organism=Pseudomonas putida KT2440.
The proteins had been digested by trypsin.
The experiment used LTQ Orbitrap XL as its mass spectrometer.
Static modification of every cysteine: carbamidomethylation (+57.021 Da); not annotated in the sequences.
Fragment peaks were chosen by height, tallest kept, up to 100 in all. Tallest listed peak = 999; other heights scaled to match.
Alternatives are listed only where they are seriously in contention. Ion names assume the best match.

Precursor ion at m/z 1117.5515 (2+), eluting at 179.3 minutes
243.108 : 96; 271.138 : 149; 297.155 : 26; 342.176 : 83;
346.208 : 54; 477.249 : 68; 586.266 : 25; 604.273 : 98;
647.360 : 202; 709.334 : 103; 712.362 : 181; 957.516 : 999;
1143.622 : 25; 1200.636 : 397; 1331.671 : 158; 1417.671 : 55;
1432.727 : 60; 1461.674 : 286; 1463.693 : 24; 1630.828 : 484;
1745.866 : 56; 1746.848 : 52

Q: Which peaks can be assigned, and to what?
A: 346.208 = y3 +AQK; 477.249 = y4 +M; 647.360 = y6 +GL; 957.516 = y9 +PNV; 1143.622 = y11 +SV; 1200.636 = y12 +G; 1331.671 = y13 +M; 1432.727 = y14 +T; 1630.828 = y16 +PT; 1745.866 = y17 +D; 271.138 = b3 +VNG; 342.176 = b4 +A; 604.273 = b6 +FD; 586.266 = b6-H2O; 243.108 = NGA internal

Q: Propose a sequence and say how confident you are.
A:
* VNGAFDPTTMGSVPNVGLMAQK | 99%

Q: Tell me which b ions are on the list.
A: b3, b4 and b6.

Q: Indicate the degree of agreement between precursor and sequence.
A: Taking 1117.5508 as the calculated m/z, the error equals +0.6 ppm.

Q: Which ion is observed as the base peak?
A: The signal at m/z 957.516 is annotated y9: the last 9 residues (PNVGLMAQK), charge 1+.